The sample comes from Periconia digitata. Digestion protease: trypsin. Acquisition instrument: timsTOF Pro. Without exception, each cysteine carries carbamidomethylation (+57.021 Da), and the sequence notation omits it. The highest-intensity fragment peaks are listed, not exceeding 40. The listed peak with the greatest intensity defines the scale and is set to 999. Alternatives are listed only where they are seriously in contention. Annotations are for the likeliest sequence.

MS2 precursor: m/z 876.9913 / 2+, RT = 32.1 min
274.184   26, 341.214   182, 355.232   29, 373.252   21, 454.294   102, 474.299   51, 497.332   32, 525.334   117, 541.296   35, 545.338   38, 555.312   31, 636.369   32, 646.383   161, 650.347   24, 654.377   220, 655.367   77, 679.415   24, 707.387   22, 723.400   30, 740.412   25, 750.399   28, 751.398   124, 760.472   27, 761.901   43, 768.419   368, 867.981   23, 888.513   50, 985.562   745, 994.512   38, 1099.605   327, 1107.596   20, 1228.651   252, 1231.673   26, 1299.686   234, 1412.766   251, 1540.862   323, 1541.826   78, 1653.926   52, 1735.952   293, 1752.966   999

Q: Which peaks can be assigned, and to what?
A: 274.184 = y2 +VR, 373.252 = y3 +V, 474.299 = y4 +T, 545.338 = y5 +A, 646.383 = y6 +T, 888.513 = y8 +EI, 985.562 = y9 +P, 1099.605 = y10 +N, 1228.651 = y11 +E, 1299.686 = y12 +A, 650.347 = y12++, 1412.766 = y13 +L, 1653.926 = y15 +LQ, 341.214 = b3 +VLQ, 454.294 = b4 +L, 525.334 = b5 +A, 654.377 = b6 +E, 768.419 = b7 +N, 994.512 = b9 +PE, 1107.596 = b10 +I, 541.296 = y10-H2O++, 761.901 = y14-H2O++, 636.369 = b6-H2O, 750.399 = b7-H2O, 751.398 = b7-NH3, 867.981 = precursor-H2O++, 1752.966 = precursor, 355.232 = LQL internal

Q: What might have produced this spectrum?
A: VLQLAENPEITATVVR, 99%